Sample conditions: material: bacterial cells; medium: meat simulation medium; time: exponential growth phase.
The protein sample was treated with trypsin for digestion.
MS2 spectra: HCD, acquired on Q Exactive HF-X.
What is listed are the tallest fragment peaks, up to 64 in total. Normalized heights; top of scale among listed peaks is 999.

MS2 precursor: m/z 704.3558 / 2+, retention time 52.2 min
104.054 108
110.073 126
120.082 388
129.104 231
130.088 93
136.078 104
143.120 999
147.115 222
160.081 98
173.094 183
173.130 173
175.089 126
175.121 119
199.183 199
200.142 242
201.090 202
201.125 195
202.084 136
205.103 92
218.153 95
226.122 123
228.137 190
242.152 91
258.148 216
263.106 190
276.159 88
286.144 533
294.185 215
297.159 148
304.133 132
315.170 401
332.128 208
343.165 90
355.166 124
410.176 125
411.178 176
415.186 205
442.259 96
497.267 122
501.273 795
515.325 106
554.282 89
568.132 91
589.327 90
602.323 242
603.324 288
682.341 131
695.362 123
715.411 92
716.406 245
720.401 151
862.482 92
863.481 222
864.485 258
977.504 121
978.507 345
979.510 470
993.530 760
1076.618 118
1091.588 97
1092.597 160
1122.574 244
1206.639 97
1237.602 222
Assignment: [Carbamidomethyl]-IDEPTLQMTFR
Confidence in the match: 85%
Modified residues: carbamidomethylation on the N-terminus
Calculated monoisotopic mass: 1406.6864 Da
Share of listed intensity explained: 31%
Bond coverage: 6 of 10
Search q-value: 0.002
Annotation:
mz,ion
143.120,a1
993.530,y8
286.144,b2
120.082,imm F
1122.574,y9
1237.602,y10
258.148,a2
415.186,b3
682.341,y5
497.267,y8^2
175.121,y1
104.054,imm M
554.282,y4